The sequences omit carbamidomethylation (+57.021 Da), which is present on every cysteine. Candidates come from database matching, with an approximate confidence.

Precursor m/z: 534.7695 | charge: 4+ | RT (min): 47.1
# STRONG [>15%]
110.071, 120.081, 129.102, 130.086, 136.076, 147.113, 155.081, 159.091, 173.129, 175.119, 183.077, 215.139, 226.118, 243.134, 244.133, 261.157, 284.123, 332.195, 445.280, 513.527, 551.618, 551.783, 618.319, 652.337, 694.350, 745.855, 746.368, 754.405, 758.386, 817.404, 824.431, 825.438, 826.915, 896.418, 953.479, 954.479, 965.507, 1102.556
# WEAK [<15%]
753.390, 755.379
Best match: [-18.0106]-EATSIHDLNDKLENELANK - 0.70
Explained peaks: {"y1": 147.113, "y2": 261.157, "y3": 332.195, "y4": 445.280, "y7": 817.404, "y13++": 758.386, "y14++": 826.915, "y14+++": 551.618, "y16+++": 618.319, "b2": 183.077, "b3": 284.123, "y1-H2O": 129.102, "y1-NH3": 130.086, "y2-NH3": 244.133, "a2": 155.081, "H immonium": 110.071}

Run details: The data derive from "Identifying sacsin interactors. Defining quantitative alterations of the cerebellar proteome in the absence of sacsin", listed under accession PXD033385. The study covers Homo sapiens and Mus musculus. Sample details: strain: C57BL/6; material: cerebellum; genotype: wild type; extract: whole tissue lysate (8 M urea); method: Orbitrap Exploris 480. Digest: trypsin. Fragmentation was done with HCD.